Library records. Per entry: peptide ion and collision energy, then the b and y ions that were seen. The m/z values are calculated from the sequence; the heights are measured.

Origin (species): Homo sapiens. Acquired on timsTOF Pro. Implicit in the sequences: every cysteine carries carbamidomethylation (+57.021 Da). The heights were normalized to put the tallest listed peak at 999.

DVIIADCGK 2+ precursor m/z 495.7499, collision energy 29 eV
215.103 237 b2+
328.187 465 b3+
364.165 41 y3+
441.271 242 b4+
479.192 329 y4+
550.229 516 y5+
663.313 999 y6+
776.397 557 y7+

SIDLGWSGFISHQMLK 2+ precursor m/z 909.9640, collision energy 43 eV
316.150 560 b3+
486.256 651 b5+
519.296 749 y4+
656.355 469 y5+
672.335 454 b6+
743.387 659 y6+
759.367 333 b7+
816.389 999 b8+
856.471 484 y7+
963.457 689 b9+
1003.539 492 y8+
1060.561 386 y9+
1076.541 424 b10+
1147.593 454 y10+
1333.672 575 y11+
1390.694 681 y12+
1428.691 333 b13+
1503.778 424 y13+

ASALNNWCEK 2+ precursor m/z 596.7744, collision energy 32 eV
230.114 583 b3+
436.186 83 y3+
622.265 891 y4+
736.308 708 y5+
850.351 999 y6+
963.435 316 y7+
1034.472 641 y8+

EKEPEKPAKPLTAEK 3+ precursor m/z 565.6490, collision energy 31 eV
371.193 634 b6++
387.187 328 b3+
477.785 917 y9++
606.353 999 y11++
624.353 813 b11++
654.880 835 y12++
658.377 440 y6+
786.472 425 y7+
857.509 783 y8+
954.562 432 y9+
1037.563 358 b9+
1211.699 142 y11+

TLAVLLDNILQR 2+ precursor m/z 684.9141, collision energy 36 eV
286.176 522 b3+
303.178 721 y2+
385.245 539 b4+
416.262 619 y3+
498.329 142 b5+
529.346 426 y4+
611.413 301 b6+
643.389 539 y5+
758.416 999 y6+
871.500 908 y7+
984.584 556 y8+
1083.652 511 y9+
1154.689 307 y10+

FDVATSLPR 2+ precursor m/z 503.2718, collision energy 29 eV
263.103 600 b2+
272.172 485 y2+
362.171 629 b3+
385.256 393 y3+
472.288 352 y4+
573.336 999 y5+
644.373 872 y6+
743.441 849 y7+
858.468 439 y8+

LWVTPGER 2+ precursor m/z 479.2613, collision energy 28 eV
300.171 741 b2+
458.236 564 y4+
559.283 238 y5+
658.352 999 y6+
844.431 530 y7+

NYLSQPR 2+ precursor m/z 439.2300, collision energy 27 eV
272.172 164 y2+
278.114 177 b2+
391.198 177 b3+
400.230 221 y3+
487.262 158 y4+
600.346 999 y5+
763.410 117 y6+

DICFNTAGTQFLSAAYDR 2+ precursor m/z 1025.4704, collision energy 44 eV
290.146 506 y2+
389.149 999 b3+
453.209 409 y3+
524.246 368 y4+
536.217 895 b4+
650.260 736 b5+
682.315 902 y6+
751.308 493 b6+
795.400 333 y7+
942.468 402 y8+
1070.526 354 y9+
1108.473 257 b10+
1171.574 645 y10+
1228.596 416 y11+
1255.541 76 b11+
1400.680 381 y13+

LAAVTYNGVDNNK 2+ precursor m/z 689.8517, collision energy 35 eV
256.166 388 b3+
261.156 999 y2+
375.199 402 y3+
490.226 604 y4+
619.345 582 b6+
646.315 582 y6+
760.358 956 y7+
923.422 740 y8+
1024.469 985 y9+
1194.575 446 y11+
1265.612 402 y12+